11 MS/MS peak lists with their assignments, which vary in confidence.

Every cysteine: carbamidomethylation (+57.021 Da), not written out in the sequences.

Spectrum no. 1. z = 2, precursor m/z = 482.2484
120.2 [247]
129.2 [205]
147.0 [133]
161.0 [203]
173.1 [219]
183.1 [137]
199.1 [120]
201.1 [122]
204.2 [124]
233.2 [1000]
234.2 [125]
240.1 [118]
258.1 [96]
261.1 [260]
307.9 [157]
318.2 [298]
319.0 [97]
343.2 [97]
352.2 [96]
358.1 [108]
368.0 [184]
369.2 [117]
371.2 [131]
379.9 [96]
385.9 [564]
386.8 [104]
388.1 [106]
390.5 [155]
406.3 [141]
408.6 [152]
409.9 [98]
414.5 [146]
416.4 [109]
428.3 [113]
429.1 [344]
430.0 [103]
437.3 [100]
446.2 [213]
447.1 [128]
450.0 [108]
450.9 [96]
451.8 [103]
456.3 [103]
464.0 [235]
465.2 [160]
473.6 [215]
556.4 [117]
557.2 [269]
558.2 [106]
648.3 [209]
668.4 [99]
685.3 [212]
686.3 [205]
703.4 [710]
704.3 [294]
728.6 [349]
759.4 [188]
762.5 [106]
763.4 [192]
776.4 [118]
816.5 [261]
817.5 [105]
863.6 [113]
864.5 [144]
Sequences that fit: unassigned
Observed mass: 962.482 Da

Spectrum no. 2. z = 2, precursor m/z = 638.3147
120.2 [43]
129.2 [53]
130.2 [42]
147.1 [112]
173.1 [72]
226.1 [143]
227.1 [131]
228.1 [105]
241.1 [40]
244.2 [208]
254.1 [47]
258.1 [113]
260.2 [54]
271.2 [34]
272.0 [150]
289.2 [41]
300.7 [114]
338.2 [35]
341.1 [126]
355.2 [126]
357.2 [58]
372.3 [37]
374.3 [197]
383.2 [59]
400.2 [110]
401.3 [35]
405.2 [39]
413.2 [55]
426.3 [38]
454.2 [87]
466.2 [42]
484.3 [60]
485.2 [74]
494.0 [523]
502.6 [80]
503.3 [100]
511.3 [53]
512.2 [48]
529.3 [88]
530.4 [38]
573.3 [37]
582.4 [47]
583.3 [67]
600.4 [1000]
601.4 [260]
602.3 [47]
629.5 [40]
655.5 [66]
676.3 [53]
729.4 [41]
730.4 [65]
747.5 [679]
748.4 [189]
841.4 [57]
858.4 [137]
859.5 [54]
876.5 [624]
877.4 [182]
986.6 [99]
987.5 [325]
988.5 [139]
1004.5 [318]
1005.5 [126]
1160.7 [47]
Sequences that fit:
1. TAVEKAGPEMDK, 80%
2. TAVKEAGPEMDK, 5%
3. something unlisted, 15%
Observed mass: 1274.615 Da
Peak annotations, taking the likeliest candidate:
mz,ion
147.1,y1
676.3,y6
747.5,y7
374.3,y7(2+)
1004.5,y9
173.1,b2
272.0,b3
401.3,b4
529.3,b5
600.4,b6
300.7,b6(2+)
129.2,y1-18
729.4,y7-18
730.4,y7-17
858.4,y8-17
494.0,y9-18(2+)
254.1,b3-18
383.2,b4-18
511.3,b5-18
582.4,b6-18
583.3,b6-17
244.2,a3 or y2-18
530.4,b5 isotope
601.4,b6 isotope
748.4,y7 isotope
859.5,y8-17 isotope
1005.5,y9 isotope

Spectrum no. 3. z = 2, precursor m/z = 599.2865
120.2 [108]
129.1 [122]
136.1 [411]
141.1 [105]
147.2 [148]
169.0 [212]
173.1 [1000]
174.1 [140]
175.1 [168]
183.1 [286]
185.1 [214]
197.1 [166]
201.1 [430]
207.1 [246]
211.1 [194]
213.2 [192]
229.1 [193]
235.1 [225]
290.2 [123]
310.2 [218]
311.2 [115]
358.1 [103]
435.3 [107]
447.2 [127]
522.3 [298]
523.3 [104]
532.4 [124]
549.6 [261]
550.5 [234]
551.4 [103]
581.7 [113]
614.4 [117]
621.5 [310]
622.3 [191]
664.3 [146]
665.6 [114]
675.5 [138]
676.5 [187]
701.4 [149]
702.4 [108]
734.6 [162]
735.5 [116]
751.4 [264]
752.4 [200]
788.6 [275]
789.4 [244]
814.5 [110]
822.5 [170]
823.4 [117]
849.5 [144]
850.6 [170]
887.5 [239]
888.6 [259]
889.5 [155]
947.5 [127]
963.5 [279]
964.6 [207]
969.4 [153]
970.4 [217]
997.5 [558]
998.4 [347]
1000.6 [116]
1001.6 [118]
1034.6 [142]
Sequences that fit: no confident match
Observed mass: 1196.558 Da

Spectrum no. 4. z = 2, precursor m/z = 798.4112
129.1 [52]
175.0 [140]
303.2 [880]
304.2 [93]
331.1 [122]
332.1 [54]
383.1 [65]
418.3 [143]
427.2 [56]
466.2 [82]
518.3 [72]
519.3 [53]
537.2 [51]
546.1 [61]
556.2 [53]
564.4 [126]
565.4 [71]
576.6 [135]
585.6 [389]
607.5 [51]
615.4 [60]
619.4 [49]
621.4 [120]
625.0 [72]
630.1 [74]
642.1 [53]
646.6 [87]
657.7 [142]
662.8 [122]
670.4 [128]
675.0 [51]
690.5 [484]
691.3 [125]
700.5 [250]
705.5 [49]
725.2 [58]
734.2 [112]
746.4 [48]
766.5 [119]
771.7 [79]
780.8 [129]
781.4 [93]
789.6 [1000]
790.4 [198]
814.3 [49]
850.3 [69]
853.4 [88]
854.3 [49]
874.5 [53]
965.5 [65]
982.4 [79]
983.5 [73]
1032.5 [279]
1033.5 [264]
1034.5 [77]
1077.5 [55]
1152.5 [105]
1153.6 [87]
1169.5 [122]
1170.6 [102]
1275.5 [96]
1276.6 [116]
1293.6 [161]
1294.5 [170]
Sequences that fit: unknown
Observed mass: 1594.808 Da

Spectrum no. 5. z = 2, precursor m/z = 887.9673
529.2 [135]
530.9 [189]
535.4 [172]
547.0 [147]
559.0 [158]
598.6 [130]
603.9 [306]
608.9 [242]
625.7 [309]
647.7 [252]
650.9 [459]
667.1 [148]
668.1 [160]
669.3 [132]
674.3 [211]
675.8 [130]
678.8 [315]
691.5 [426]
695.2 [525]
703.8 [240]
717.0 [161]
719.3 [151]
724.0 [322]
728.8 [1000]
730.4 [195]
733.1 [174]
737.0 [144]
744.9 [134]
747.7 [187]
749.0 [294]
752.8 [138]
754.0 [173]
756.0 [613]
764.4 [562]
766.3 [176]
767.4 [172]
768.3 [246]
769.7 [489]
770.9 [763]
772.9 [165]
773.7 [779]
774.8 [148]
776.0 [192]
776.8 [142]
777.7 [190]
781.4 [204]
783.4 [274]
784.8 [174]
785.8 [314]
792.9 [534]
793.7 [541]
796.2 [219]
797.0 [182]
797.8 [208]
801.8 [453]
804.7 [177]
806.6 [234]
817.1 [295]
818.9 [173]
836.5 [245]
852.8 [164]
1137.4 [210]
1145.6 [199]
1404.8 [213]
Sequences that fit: no confident match
Observed mass: 1773.920 Da

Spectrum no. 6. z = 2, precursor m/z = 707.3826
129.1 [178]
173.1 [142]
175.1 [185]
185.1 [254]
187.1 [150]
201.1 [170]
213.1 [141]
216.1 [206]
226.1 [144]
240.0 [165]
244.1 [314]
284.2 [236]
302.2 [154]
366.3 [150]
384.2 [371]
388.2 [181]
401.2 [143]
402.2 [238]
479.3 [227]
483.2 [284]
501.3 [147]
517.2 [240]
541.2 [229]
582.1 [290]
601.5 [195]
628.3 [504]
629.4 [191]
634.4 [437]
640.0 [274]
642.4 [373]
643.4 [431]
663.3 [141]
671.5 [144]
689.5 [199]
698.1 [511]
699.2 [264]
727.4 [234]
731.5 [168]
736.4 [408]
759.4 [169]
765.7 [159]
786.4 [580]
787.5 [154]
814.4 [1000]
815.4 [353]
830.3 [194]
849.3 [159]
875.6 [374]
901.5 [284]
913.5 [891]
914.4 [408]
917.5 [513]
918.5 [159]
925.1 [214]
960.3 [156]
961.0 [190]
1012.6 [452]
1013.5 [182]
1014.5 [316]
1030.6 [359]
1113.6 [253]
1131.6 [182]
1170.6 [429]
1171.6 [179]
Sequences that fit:
1. AGPGTLSVTIEGPSK, 99%
Organism: Homo sapiens; Observed mass: 1412.751 Da
Peak annotations:
mz,ion
388.2,y4
517.2,y5
731.5,y7
830.3,y8
917.5,y9
1030.6,y10
1131.6,y11
643.4,y13(2+)
129.1,b2
226.1,b3
384.2,b5
216.1,y2-18
1113.6,y11-18
479.3,b6-18
366.3,b5-18 or y7(2+)
698.1,p-18(2+)
918.5,y9 isotope

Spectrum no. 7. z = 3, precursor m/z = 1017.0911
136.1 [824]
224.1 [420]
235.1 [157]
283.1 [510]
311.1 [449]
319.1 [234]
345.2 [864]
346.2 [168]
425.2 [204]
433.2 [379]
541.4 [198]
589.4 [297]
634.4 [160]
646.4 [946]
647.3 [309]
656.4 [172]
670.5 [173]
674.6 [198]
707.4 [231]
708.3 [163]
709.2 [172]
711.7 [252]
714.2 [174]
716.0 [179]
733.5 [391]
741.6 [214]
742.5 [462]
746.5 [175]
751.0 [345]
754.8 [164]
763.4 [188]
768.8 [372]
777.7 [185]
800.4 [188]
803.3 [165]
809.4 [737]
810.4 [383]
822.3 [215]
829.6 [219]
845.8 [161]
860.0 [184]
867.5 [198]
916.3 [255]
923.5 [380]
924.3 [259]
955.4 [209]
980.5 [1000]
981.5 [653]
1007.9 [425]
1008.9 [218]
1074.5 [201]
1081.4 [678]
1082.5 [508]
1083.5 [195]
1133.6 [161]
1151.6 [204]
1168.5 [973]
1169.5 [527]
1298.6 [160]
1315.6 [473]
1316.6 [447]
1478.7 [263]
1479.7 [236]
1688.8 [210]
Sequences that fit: unknown
Observed mass: 3048.251 Da

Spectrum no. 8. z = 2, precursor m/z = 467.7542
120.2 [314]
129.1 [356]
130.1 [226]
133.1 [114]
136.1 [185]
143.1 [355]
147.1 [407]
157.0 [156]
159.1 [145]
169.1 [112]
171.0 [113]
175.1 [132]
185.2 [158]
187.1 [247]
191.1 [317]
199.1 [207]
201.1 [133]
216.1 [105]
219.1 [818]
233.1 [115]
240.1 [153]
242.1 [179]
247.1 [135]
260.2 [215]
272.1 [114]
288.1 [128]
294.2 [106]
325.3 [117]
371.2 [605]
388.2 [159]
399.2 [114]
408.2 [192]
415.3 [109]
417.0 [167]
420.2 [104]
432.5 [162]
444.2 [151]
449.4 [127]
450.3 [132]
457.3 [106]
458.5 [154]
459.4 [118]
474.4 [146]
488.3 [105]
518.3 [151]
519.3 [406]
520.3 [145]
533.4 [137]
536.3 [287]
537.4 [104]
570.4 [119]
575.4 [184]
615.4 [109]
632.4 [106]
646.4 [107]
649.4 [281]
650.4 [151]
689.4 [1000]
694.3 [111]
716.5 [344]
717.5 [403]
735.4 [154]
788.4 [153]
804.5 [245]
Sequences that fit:
1. EGVIQNFK, 90%
Organism: Homo sapiens; Observed mass: 933.494 Da
Peak annotations:
mz,ion
147.1,y1
294.2,y2
408.2,y3
536.3,y4
649.4,y5
325.3,y5(2+)
187.1,b2
399.2,b4
788.4,b7
129.1,y1-18
519.3,y4-17
169.1,b2-18
159.1,a2
120.2,imm(F)
520.3,y4-17 isotope
537.4,y4 isotope
650.4,y5 isotope

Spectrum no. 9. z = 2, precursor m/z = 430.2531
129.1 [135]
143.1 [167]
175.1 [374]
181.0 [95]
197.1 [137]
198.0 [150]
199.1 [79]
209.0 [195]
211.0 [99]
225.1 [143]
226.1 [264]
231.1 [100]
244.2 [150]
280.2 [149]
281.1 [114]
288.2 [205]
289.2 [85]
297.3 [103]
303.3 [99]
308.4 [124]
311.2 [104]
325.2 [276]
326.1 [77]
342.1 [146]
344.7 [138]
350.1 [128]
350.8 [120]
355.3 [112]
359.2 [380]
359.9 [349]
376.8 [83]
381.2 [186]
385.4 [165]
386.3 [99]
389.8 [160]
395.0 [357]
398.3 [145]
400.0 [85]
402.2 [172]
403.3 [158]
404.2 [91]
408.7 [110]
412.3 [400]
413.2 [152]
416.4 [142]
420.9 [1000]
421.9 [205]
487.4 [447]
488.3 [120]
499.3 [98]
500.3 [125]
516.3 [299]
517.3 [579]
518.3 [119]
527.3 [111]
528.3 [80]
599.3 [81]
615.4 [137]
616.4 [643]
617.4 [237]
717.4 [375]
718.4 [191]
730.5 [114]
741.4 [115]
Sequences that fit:
1. AATEALKR, 90%
Observed mass: 858.492 Da
Peak annotations:
mz,ion
175.1,y1
303.3,y2
416.4,y3
487.4,y4
616.4,y5
717.4,y6
359.2,y6(2+)
395.0,y7(2+)
143.1,b2
599.3,y5-17
226.1,b3-18
244.2,b3 or y4(2+)
420.9,p-18(2+)
488.3,y4 isotope
617.4,y5 isotope
718.4,y6 isotope

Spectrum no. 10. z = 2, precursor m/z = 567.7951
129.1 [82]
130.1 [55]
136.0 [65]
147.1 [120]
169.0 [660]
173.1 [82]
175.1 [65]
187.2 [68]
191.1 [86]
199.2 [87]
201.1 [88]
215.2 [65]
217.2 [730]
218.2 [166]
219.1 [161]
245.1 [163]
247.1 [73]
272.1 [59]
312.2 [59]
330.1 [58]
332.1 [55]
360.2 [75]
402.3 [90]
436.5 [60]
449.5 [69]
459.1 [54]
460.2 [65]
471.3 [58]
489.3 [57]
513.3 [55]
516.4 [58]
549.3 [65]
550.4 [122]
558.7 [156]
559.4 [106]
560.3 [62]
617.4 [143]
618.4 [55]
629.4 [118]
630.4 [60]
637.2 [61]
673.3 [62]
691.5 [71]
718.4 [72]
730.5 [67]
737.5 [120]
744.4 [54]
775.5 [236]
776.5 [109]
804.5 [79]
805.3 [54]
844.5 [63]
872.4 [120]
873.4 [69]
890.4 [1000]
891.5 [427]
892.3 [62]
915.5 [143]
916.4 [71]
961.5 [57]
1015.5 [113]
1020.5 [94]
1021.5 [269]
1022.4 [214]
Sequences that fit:
1. LMDGTSQALAK, 99%
Organism: Homo sapiens; Observed mass: 1133.576 Da
Peak annotations:
mz,ion
147.1,y1
218.2,y2
402.3,y4
617.4,y6
718.4,y7
775.5,y8
890.4,y9
1021.5,y10
245.1,b2
360.2,b3
804.5,b8
129.1,y1-18
201.1,y2-17
513.3,y5-17
872.4,y9-18
217.2,a2
558.7,p-18(2+)
618.4,y6 isotope
776.5,y8 isotope
891.5,y9 isotope
1022.4,y10 isotope

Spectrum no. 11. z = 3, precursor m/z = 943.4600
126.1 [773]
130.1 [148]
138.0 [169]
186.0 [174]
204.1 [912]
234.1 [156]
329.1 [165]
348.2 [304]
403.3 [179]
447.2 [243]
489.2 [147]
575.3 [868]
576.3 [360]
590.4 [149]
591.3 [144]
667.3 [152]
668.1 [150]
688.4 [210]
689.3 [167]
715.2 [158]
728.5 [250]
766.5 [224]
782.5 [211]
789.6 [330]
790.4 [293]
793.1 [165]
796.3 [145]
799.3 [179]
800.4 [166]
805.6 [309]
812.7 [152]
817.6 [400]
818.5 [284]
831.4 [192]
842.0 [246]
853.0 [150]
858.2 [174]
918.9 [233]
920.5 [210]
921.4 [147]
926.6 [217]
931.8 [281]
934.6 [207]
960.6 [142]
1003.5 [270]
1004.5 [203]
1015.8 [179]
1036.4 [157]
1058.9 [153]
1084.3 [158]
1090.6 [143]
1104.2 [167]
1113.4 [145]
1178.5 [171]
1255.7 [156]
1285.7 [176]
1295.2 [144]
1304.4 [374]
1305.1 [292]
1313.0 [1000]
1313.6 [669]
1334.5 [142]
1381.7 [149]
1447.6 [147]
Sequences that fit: no confident match
Observed mass: 2827.358 Da

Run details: Sample organism: Homo sapiens. Conditions of this sample: strain: HEK293T; material: cells; treatment: biotin; extract: streptavidin pull-down of biotinylated proteins. The protein sample was treated with trypsin for digestion. Mass spectrometer Orbitrap Fusion, fragmentation HCD. MS2 resolution: low (0.5 m/z tolerance).